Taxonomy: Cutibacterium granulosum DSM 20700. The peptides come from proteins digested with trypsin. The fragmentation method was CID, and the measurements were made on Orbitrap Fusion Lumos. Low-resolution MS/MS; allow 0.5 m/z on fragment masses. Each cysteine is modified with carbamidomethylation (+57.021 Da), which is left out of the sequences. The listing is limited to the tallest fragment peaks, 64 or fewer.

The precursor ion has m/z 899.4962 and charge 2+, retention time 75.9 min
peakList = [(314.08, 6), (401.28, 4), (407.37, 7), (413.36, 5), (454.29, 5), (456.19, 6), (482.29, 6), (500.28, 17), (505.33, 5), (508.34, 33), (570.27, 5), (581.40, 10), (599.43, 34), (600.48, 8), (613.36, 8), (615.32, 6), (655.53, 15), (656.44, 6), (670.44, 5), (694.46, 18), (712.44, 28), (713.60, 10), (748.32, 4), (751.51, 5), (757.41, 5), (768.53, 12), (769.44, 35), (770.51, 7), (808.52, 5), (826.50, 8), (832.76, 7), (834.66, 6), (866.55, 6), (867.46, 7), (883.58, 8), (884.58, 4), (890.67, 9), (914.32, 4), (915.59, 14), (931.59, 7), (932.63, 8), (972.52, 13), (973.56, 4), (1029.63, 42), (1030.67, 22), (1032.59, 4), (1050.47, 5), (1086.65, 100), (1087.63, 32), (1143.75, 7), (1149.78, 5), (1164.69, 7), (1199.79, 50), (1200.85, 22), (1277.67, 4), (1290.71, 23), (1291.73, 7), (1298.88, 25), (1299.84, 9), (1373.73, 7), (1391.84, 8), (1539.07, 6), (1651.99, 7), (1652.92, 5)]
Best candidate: VADTLVIGGGM[+15.9949]LFTFLK (prob. 0.99)
Modifications: oxidation on M11
Calculated monoisotopic mass: 1796.9746 Da
Mass error: +1.8 ppm
Bond coverage: 12 of 16
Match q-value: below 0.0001
Protein's organism: Cutibacterium granulosum
Order not shown by the fragments: V1-L5
Explained peaks:
y3+ 407.37
b5-H2O+ 482.29
b5+ 500.28
y4+ 508.34
b6-H2O+ 581.40
b6+ 599.43
y5+ 655.53
y5+ 13C 656.44
b7-H2O+ 694.46
b7+ 712.44
b7+ 13C 713.60
y6+ 768.53
b8+ 769.44
b8+ 13C 770.51
b9-H2O+ 808.52
b9+ 826.50
b10+ 883.58
b10+ 13C 884.58
prec-H2O++ 890.67
y7+ 915.59
y8+ 972.52
y8+ 13C 973.56
y9+ 1029.63
y10+ 1086.65
y10+ 13C 1087.63
b12+ 1143.75
y11+ 1199.79
y11+ 13C 1200.85
b13+ 1290.71
b13+ 13C 1291.73
y12+ 1298.88
y12+ 13C 1299.84
b14-H2O+ 1373.73
b14+ 1391.84
b15+ 1539.07
b16+ 1651.99
b16+ 13C 1652.92